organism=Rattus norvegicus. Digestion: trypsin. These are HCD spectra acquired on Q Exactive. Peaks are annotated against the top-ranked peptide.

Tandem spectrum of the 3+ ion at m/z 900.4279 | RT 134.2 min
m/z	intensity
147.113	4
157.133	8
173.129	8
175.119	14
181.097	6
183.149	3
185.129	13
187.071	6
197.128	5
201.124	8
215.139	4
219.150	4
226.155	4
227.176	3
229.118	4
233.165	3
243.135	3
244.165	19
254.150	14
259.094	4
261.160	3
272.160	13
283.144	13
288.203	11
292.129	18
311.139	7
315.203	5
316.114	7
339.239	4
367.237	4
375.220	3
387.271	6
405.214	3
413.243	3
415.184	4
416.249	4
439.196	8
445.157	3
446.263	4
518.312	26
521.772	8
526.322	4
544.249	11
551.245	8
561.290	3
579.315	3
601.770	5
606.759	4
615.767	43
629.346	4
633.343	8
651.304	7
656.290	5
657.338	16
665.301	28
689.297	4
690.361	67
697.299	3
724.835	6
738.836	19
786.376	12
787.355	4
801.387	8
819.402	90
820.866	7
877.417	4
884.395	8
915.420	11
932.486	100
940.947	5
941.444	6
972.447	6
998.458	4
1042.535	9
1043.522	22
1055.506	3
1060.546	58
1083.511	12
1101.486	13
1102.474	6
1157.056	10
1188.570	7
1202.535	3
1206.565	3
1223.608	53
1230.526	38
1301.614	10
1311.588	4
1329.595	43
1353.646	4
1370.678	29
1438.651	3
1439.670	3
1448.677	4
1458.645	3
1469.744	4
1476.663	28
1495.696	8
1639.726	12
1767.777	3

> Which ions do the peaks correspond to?
y(1) 175.12
y(2) 288.20
y(3) 387.27
y(4) 518.31
y(5) 633.34
y(6) 690.36
y(7) 819.40
y(8) 932.49
y(9) 1060.55
y(10) 1223.61
y(11) 1370.68
y(12) 1469.74
b(4) 544.25
b(5) 657.34
b(6) 786.38
b(7) 915.42
b(8) 972.45
b(9) 1101.49
b(9)++ 551.25
b(10) 1230.53
b(10)++ 615.77
b(11) 1329.60
b(11)++ 665.30
b(12) 1476.66
b(12)++ 738.84
b(13) 1639.73
b(14) 1767.78
b(14)++ 884.40
y(7)-H2O 801.39
y(9)-H2O 1042.54
y(9)-NH3 1043.52
y(9)-H2O++ 521.77
y(11)-NH3 1353.65
b(10)-H2O++ 606.76
b(11)-H2O 1311.59
b(11)-H2O++ 656.29
b(12)-H2O 1458.65
a(10) 1202.54
a(12) 1448.68
internal-EG 187.07
internal-EV-CO 201.12
internal-IE-CO 215.14
internal-EV 229.12
internal-IE 243.14
internal-EE 259.09
internal-FY-CO 283.14
internal-YQ 292.13
internal-FY 311.14
internal-EEG 316.11
internal-YQL 405.21
internal-GEEV 415.18
internal-FYQ 439.20
internal-EEGE 445.16

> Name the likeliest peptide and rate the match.
KDYHIEEGEEVFYQLEGDMVLR 0.99

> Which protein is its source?
3-hydroxyanthranilate 3,4-dioxygenase (Haao, P46953), residues 44 to 65.

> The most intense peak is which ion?
Assignment for m/z 932.486: y(8), i.e. the last 8 residues (LEGDMVLR), charge 1+.

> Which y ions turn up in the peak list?
y1, y2, y3, y4, y5, y6, y7, y8, y9, y10, y11 and y12.

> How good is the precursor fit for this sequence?
The expected m/z is 900.4268, making the error +1.3 ppm.